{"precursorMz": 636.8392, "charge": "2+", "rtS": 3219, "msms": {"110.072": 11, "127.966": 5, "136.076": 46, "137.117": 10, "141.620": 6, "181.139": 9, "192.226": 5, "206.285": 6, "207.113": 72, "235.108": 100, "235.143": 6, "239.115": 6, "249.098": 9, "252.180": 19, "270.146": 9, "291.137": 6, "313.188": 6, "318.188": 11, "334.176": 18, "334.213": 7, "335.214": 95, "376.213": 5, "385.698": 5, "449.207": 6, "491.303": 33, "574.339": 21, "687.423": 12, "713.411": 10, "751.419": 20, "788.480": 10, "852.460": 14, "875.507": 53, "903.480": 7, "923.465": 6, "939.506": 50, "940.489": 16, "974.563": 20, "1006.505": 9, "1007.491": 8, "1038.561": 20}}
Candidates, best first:
1. AYVSTLM[+15.9949]GVPGR[+6.0201] [99%]
Elemental formula: C49[13C]6H91N15O17S
Theoretical neutral mass: 1271.6639 Da
Precursor mass error: -0.1 ppm
Intensity explained: 74%
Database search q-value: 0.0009
Protein: Eukaryotic translation initiation factor 3 subunit F (EIF3F, O00303)
Protein's organism: Homo sapiens
Fragment matches: y1 = 181.139, y3 = 335.214, y5 = 491.303, y7 = 751.419, y7++ = 376.213, y8 = 852.460, y9 = 939.506, y10 = 1038.561, b2 = 235.108, b3 = 334.176, y3-NH3 = 318.188, y6-CH4SO = 574.339, y7-CH4SO = 687.423, y9-CH4SO = 875.507, a2 = 207.113, int STLM[+15.9949] = 449.207, Y immonium = 136.076

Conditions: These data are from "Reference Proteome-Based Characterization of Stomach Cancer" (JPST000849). The sample was sourced from Homo sapiens. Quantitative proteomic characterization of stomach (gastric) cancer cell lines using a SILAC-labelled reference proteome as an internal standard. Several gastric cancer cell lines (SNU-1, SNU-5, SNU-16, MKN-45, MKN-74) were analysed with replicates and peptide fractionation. Experimental condition: strain: SNU-1; material: cells; health: stomach cancer; fraction: fraction 7. The enzyme used for digestion was trypsin. Instrument: Q Exactive; fragmentation: HCD.